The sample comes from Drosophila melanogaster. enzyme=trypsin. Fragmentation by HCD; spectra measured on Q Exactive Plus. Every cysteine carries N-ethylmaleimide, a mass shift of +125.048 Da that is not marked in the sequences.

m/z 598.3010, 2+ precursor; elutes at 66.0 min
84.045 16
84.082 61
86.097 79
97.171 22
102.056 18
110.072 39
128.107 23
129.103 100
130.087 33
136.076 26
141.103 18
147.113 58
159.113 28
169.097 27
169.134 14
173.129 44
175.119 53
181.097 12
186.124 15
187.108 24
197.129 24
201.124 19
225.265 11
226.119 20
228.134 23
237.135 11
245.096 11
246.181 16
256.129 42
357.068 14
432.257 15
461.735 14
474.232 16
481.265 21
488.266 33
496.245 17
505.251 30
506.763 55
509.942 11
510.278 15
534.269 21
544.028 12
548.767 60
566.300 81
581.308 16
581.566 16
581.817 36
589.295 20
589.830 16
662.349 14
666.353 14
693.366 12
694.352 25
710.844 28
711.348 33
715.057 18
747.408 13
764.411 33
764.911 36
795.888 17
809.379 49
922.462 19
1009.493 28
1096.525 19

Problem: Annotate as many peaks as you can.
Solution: [(147.113, "y(1)"), (432.257, "y(3)"), (694.352, "y(5)"), (809.379, "y(6)"), (922.462, "y(7)"), (461.735, "y(7)++"), (1009.493, "y(8)"), (505.251, "y(8)++"), (1096.525, "y(9)"), (548.767, "y(9)++"), (187.108, "b(2)"), (129.103, "y(1)-H2O"), (130.087, "y(1)-NH3"), (496.245, "y(8)-H2O++"), (169.097, "b(2)-H2O"), (256.129, "b(3)-H2O"), (159.113, "a(2)"), (589.295, "precursor-H2O++"), (84.045, "immonium E-H2O"), (84.082, "immonium K-NH3"), (86.097, "immonium L/I"), (102.056, "immonium E")]

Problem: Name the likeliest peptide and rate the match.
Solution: VSSIDFDREK
Confidence: 99%

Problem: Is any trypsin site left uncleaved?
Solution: 1 (after R8).

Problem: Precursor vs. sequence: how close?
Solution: The computed m/z is 598.3013; the error is therefore -0.5 ppm.

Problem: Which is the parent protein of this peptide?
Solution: TIM2 protein (timeout, Q9NAX2), residues 301 to 310.

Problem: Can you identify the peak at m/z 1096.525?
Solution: At m/z 1096.525: y(9), corresponding to the last 9 residues (SSIDFDREK), charge 1+.